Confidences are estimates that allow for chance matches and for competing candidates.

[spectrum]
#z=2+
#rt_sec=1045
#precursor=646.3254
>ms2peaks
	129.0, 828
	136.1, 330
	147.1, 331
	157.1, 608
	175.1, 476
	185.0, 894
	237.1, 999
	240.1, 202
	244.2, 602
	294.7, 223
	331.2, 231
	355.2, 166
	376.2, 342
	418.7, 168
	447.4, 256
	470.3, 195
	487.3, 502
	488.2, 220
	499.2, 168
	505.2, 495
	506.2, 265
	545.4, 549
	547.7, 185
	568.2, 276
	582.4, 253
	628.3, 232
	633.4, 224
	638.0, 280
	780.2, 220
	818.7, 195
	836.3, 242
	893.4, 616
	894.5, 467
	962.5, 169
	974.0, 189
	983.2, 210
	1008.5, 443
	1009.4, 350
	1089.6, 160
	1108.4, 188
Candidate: ALVDGPC(triox)TGVRR 0.85; anything else 0.15
Mods: trioxidation on C7
Formula: C51H90N18O19S
Theoretical neutral mass: 1290.6350 Da
Matched intensity: 39%
Bond coverage: 7 of 11
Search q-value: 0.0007
Observed mass: 1290.636 Da
Labelled peaks:
a2 157.1
y1 175.1
b2 185.0
y2 331.2
y7²⁺ 418.7
y8²⁺ 447.4
y4-NH3 470.3
y4 487.3
y4 13C 488.2
precursor-NH3²⁺ 638.0
y7 836.3
y8 893.4
y9 1008.5
y9 13C 1009.4

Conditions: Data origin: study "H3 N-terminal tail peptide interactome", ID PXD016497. Origin (species): Xenopus laevis. The study asks why the histone variant H3.3, and in particular its serine 31, is required for Xenopus gastrulation. Biotinylated H3.3 N-terminal tail peptides (wild type, S31A, phospho-mimic S31D) were used as baits in pull-downs from interphase or mitotic Xenopus egg extracts to identify proteins attracted or repelled by the S31 change. Recorded for this sample: material: egg extract; extract: biotinylated H3.3 N-terminal tail peptide pull-down, streptavidin beads. The protein sample was treated with trypsin for digestion. The spectra come from Orbitrap Fusion, and fragmentation was by HCD. The fragment scans are low resolution (about ±0.5 m/z).